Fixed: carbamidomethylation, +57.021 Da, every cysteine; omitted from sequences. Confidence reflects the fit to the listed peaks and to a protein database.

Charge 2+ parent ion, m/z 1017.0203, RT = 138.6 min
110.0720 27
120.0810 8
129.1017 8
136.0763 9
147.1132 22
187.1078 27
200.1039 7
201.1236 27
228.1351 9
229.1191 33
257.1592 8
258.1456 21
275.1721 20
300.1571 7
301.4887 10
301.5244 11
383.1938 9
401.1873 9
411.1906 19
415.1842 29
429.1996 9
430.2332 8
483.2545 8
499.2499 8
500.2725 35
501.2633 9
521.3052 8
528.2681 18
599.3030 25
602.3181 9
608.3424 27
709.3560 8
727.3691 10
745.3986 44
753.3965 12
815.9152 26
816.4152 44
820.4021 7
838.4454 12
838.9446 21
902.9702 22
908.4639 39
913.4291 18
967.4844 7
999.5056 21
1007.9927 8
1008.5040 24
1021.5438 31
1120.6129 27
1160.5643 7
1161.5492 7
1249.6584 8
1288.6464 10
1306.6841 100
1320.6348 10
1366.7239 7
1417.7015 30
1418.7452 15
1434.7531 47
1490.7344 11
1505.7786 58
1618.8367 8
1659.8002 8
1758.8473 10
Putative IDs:
1) VEEGLAQGEVLYHSFVQK, 99%
Mods: none
Elemental formula: C92H141N23O29
Error: -0.3 ppm
Cleavages seen: 17 of 17
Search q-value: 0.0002
Neutral mass: 2032.026 Da
Marked peaks: y1 +K (147.11) | y2 +Q (275.17) | y4 +FV (521.31) | y5 +S (608.34) | y6 +H (745.40) | y7 +Y (908.46) | y8 +L (1021.54) | y9 +V (1120.61) | y10 +E (1249.66) | y11 +G (1306.68) | y12 +Q (1434.75) | y13 +A (1505.78) | y13^2 (753.40) | y15^2 +GL (838.45) | y16^2 +E (902.97) | y17^2 +E (967.48) | b2 +VE (229.12) | b4 +EG (415.18) | b5 +L (528.27) | b6 +A (599.30) | b7 +Q (727.37) | b9 +GE (913.43) | b12 +VLY (1288.65) | b15 +HSF (1659.80) | b16 +V (1758.85) | y1-H2O (129.10) | y2-H2O (257.16) | y2-NH3 (258.15) | y12-NH3 (1417.70) | b7-H2O (709.36) | a2 (201.12) | a5 (500.27) | precursor-NH3^2 (1008.50) | internal-AQ (200.10) | internal-VQ (228.14) | internal-EGL (300.16) | internal-EEGL (429.20) | H immonium (110.07) | F immonium (120.08) | Y immonium (136.08) | y15^2 13C (838.94)

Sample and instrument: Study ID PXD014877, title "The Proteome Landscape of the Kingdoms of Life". Recorded for this sample: organism: Gallus gallus; fraction: high-pH fraction 7. Peptides were produced with trypsin as the protease. Spectra from Q Exactive, fragmentation method HCD.